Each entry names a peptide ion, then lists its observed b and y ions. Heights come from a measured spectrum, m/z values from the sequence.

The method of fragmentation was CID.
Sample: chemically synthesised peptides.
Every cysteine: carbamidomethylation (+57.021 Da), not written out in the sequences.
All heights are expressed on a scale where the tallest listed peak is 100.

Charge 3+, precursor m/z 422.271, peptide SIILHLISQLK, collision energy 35
130.602[1] <y2^2+>
194.631[1] <y3^2+>
201.123[43] <b2>
238.147[1] <y4^2+>
260.197[1] <y2>
282.679[1] <b5^2+>
294.689[1] <y5^2+>
314.207[4] <b3>
339.221[1] <b6^2+>
351.231[1] <y6^2+>
388.255[1] <y3>
395.763[1] <b7^2+>
419.761[1] <y7^2+>
427.292[1] <b4>
475.287[7] <y4>
476.303[21] <y8^2+>
503.308[1] <b9^2+>
532.845[100] <y9^2+>
559.850[1] <b10^2+>
564.350[1] <b5>
588.372[7] <y5>
589.387[8] <y10^2+>
677.434[2] <b6>
701.456[5] <y6>
790.519[1] <b7>
838.515[2] <y7>
877.551[1] <b8>
951.599[1] <y8>
1005.609[1] <b9>

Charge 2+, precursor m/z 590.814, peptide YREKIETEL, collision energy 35
261.145[6] <y2>
289.158[1] <b4^2+>
320.172[11] <b2>
345.700[4] <b5^2+>
362.192[12] <y3>
410.222[11] <b6^2+>
431.232[1] <y7^2+>
449.214[9] <b3>
460.745[18] <b7^2+>
491.235[5] <y4>
509.282[3] <y8^2+>
525.267[100] <b8^2+>
577.309[27] <b4>
604.319[2] <y5>
690.393[38] <b5>
732.414[4] <y6>
819.436[79] <b6>
861.456[8] <y7>
920.484[18] <b7>
1017.557[1] <y8>
1049.526[4] <b8>

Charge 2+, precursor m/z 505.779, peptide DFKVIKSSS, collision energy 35
193.082[1] <y2>
204.608[1] <y4^2+>
245.637[1] <b4^2+>
261.150[1] <y5^2+>
263.103[2] <b2>
280.114[1] <y3>
302.179[1] <b5^2+>
310.684[1] <y6^2+>
366.226[8] <b6^2+>
391.198[5] <b3>
408.209[12] <y4>
448.266[100] <y8^2+>
453.258[5] <b8^2+>
490.266[17] <b4>
521.293[30] <y5>
603.350[13] <b5>
620.361[48] <y6>
731.445[5] <b6>
748.456[12] <y7>
818.477[2] <b7>
895.525[1] <y8>
905.509[1] <b8>

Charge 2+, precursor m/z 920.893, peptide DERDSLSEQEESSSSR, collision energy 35
262.151[1] <y2>
349.183[1] <y3>
401.178[2] <b3>
436.215[1] <y4>
455.199[1] <y8^2+>
516.205[5] <b4>
523.247[5] <y5>
563.236[1] <y10^2+>
595.252[1] <b10^2+>
603.237[1] <b5>
652.290[4] <y6>
659.773[1] <b11^2+>
663.294[1] <y12^2+>
703.289[1] <b12^2+>
716.321[1] <b6>
720.808[1] <y13^2+>
746.805[1] <b13^2+>
781.332[2] <y7>
790.321[2] <b14^2+>
798.858[14] <y14^2+>
803.353[1] <b7>
833.837[1] <b15^2+>
863.380[100] <y15^2+>
909.391[4] <y8>
932.396[2] <b8>
1038.433[1] <y9>
1060.454[1] <b9>
1125.465[4] <y10>
1189.497[3] <b10>
1238.550[1] <y11>
1318.539[4] <b11>
1325.582[10] <y12>
1405.571[1] <b12>
1440.609[2] <y13>
1492.603[1] <b13>
1579.635[1] <b14>
1666.667[1] <b15>

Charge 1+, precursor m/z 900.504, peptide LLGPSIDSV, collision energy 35
284.197[1] <b3>
320.145[1] <y3>
381.250[1] <b4>
433.229[2] <y4>
468.282[4] <b5>
520.261[1] <y5>
581.366[15] <b6>
617.314[27] <y6>
674.336[100] <y7>
696.393[21] <b7>
783.425[9] <b8>
787.420[5] <y8>